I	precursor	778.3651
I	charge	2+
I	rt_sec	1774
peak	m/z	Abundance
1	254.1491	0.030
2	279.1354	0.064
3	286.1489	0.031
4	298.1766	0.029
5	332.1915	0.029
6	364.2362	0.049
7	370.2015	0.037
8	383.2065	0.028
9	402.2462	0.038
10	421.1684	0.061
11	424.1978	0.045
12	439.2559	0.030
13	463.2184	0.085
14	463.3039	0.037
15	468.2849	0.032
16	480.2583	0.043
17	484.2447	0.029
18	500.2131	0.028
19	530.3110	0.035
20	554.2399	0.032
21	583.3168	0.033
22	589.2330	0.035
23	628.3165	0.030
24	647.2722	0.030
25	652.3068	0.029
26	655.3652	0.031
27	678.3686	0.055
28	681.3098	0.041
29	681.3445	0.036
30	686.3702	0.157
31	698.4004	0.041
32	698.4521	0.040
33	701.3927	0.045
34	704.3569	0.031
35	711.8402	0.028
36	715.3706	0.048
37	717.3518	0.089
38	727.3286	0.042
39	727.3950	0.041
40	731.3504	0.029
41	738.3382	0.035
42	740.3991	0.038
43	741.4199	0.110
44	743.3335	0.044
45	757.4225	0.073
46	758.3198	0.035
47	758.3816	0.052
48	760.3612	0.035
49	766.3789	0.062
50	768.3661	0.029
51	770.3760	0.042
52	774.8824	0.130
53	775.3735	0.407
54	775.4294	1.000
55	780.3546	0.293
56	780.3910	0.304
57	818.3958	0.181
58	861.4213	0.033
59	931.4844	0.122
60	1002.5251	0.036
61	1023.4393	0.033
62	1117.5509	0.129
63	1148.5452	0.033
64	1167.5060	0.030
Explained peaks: y3 +VQR (402.2462) | y6 +GEE (717.3518) | y7 +T (818.3958) | y8 +I (931.4844) | y9 +A (1002.5251) | y10 +N[+0.9840] (1117.5509) | b7 (738.3382) | y2-NH3 (286.1489) | b4-H2O (421.1684)
Peptide matches:
1. YSSTN[+0.9840]AITGEEVQR [high, 90%]
Calculated monoisotopic mass: 1554.7162 Da | Precursor error: -0.3 ppm | Explained intensity: 14% | Bond coverage: 6 of 13

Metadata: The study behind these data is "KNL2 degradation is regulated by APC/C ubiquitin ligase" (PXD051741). The sample comes from Arabidopsis thaliana. The sample: extract: IgG bead affinity purification, in-gel tryptic digest. Protease: trypsin. Run on maXis.